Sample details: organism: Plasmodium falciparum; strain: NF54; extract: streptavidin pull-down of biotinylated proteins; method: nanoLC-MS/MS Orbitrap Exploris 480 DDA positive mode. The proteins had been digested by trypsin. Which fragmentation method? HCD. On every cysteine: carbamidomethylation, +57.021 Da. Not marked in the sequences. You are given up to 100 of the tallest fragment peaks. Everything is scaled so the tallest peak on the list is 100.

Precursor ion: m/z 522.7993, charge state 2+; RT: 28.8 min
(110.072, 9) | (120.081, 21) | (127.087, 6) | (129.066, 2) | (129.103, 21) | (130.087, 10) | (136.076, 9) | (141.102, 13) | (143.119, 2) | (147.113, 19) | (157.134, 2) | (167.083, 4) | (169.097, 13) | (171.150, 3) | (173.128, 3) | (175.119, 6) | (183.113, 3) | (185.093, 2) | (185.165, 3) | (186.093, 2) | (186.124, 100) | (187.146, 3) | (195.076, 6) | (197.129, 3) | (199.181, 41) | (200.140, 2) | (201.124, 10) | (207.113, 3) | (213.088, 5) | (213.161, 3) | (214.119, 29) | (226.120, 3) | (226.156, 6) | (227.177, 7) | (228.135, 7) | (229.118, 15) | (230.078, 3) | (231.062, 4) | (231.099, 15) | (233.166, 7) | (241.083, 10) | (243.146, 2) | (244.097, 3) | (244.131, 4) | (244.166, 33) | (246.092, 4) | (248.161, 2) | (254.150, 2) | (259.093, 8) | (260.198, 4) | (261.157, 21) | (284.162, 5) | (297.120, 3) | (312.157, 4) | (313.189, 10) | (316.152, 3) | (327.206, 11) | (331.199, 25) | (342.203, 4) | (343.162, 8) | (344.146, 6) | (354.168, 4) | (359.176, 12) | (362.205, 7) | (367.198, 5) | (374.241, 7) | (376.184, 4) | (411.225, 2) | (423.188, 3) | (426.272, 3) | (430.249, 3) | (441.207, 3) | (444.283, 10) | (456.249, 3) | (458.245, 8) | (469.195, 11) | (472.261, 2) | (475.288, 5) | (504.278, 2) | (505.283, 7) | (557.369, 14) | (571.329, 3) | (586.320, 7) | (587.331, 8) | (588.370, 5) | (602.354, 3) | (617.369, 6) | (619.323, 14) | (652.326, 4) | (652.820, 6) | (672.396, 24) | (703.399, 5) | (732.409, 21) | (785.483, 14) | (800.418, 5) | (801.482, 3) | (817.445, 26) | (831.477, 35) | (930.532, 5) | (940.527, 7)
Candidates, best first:
1. NVVINMLNK: firm, 99%
Elemental formula: C45H81N13O13S | Monoisotopic mass: 1043.5798 Da | Precursor mass error: +4.1 ppm | Cleavages seen: 7 of 8 | Residues whose order the peaks leave open: N1-V2
Fragment matches:
y1-H2O: 129.103
y1-NH3: 130.087
y1: 147.113
a2: 186.124
b2: 214.119
y2-H2O: 243.146
y2-NH3: 244.131
y2: 261.157
b3: 313.189
internal-VIN: 327.206
internal-INM: 359.176
y3: 374.241
b4: 426.272
internal-VINM: 458.245
internal-INML: 472.261
y4: 505.283
y5: 619.323
y6: 732.409
y7: 831.477
Looks chimeric with: EELDILSPK (2+, m/z 522.29): y2 244.166, b2 259.093, y3 331.199, y4 444.283, y5 557.369, y6 672.396, y7 785.483